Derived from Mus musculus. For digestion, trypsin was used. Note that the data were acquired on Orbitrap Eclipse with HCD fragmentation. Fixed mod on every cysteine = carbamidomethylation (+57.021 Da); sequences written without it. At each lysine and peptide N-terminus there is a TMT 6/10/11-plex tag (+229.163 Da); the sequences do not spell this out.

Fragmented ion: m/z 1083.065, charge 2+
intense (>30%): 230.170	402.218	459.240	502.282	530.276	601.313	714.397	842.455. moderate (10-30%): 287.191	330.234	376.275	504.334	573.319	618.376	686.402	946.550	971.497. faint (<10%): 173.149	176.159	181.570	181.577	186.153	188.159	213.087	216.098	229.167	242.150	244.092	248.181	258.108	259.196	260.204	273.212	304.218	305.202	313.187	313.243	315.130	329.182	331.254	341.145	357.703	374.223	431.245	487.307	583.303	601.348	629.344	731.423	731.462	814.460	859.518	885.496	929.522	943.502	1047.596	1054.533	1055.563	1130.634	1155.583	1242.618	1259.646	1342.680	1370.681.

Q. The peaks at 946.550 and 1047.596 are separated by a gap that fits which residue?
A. The interval measures 101.046 and matches threonine (T), residue mass 101.048.

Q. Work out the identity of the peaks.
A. 216.10 [internal-SQ], 230.17 [whole tag], 242.15 [internal-LQ], 244.09 [internal-DGA], 258.11 [internal-QE], 259.20 [a1], 287.19 [b1], 313.19 [internal-ALQ], 315.13 [internal-DGAA], 329.18 [internal-SQI], 374.22 [a2], 376.28 [y1], 402.22 [b2], 431.25 [a3], 459.24 [b3], 487.31 [y2-NH3], 502.28 [a4], 504.33 [y2], 530.28 [b4], 573.32 [a5], 583.30 [b5-H2O], 601.31 [b5], 601.35 [y3-NH3], 618.38 [y3], 686.40 [a6], 714.40 [b6], 731.46 [y4], 814.46 [a7], 842.46 [b7], 859.52 [y5], 929.52 [y6-NH3], 943.50 [a8], 946.55 [y6], 971.50 [b8], 1047.60 [y7], 1054.53 [b9-CH4SO], 1130.63 [y8-CH4SO], 1155.58 [b10-CH4SO], 1242.62 [b11-CH4SO], 1370.68 [b12-CH4SO]

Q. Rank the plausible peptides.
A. GDGAALQEM(ox)TSQINQK - 99%